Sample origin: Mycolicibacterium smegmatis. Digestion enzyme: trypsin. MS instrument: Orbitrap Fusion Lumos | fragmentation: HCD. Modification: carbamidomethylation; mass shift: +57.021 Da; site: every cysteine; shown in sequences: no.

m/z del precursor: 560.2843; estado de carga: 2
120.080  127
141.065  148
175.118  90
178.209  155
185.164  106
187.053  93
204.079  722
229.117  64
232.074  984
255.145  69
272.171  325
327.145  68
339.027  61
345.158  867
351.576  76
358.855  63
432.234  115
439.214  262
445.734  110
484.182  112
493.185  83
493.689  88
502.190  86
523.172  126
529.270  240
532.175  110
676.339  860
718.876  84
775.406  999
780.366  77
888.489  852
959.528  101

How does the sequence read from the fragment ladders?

Neutral precursor mass: 1118.554 Da, from m/z 560.2843 at charge 2+.

The y series goes from the C-terminus, and its starting value is water plus a proton (19.018):
y1 175.118: +156.100 = R
y2 272.171: +97.053 = P
y4 529.270: +257.099 = tentatively A + W, or C(+57.02) + P, or E + Q, order unknown
y5 676.339: +147.069 = F
y6 775.406: +99.067 = V
y7 888.489: +113.083 = L/I
y8 959.528: +71.039 = A
From the last y ion to the whole peptide (MH+): 160.03 = C(+57.02)

b series from the N-terminal end, starting value H+ (1.007):
b2 232.074: +231.067 = tentatively A + C(+57.02), order unknown
b3 345.158: +113.084 = L/I

From these steps alone: CALVF[gap 257.099]PR. I and L are not distinguished.

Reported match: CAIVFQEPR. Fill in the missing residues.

257.099 = QE (calculated 257.101)
The whole peptide comes to 1118.554 Da, against 1118.554 measured.

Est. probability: 99%
Interpreted peaks: 175.118 = y1; 272.171 = y2; 529.270 = y4; 676.339 = y5; 775.406 = y6; 888.489 = y7; 959.528 = y8; 232.074 = b2; 345.158 = b3; 255.145 = y2-NH3; 327.145 = b3-H2O; 204.079 = a2; 120.080 = imm. F